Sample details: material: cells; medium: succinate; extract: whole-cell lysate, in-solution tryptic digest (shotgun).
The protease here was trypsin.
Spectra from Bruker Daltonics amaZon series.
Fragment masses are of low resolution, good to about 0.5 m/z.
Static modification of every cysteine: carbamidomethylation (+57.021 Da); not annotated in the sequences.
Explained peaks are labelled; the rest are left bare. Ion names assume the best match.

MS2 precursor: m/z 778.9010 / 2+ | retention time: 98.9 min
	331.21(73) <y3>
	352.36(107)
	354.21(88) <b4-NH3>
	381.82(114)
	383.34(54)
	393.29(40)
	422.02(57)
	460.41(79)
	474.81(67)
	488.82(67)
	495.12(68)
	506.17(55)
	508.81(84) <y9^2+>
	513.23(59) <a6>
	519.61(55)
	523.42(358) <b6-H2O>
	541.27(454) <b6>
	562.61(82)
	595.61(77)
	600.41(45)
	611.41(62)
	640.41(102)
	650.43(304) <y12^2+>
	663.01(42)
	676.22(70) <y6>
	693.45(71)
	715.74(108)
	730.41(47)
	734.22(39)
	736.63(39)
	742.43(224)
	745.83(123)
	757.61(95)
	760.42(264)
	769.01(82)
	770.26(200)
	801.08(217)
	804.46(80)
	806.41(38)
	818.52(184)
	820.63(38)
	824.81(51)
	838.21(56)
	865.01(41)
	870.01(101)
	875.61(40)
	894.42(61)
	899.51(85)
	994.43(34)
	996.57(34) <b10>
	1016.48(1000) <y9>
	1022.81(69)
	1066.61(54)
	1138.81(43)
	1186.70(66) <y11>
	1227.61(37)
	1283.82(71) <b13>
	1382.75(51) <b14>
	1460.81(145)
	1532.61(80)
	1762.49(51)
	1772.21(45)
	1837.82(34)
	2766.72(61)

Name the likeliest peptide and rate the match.
1. GLSLGIPNEDTEGVR	confident

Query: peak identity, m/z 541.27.
Peak at m/z 541.27, assigned b6: the first 6 residues (GLSLGI), charge 1+.

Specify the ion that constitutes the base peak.
m/z 1016.48: y9, the last 9 residues (PNEDTEGVR), charge 1+.

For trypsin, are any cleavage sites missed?
Zero.

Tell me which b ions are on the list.
b6, b10, b13 and b14.